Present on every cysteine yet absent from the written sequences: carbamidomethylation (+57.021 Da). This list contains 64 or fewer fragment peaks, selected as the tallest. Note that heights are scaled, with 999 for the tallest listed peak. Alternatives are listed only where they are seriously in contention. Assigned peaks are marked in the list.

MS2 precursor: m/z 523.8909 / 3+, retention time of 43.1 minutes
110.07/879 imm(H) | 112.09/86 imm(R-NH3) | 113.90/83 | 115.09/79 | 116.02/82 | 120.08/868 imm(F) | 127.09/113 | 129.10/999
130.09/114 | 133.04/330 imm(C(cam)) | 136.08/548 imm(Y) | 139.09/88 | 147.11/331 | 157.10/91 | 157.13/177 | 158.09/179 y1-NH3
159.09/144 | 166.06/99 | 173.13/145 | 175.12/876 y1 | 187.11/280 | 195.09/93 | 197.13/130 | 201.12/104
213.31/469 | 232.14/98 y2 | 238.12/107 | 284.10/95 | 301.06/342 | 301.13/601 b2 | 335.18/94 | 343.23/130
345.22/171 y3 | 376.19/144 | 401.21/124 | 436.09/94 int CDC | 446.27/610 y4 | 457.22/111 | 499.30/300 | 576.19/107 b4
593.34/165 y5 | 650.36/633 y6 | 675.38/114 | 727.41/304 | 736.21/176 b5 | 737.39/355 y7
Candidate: YHCDCPSGFTLGR
Probability correct: 0.99
Alternatives: none in contention
PTMs: only the fixed ones
Error: +0.5 ppm
Cleavages seen: 10 of 12
From protein: Uncharacterized protein (DPMN_106619, A0A9D4K5B7)
Organism: Dreissena polymorpha
Neutral mass: 1568.651 Da

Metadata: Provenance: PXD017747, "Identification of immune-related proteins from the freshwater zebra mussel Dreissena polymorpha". The sample is from Dreissena polymorpha. For digestion, trypsin was used. Instrument = Q Exactive HF.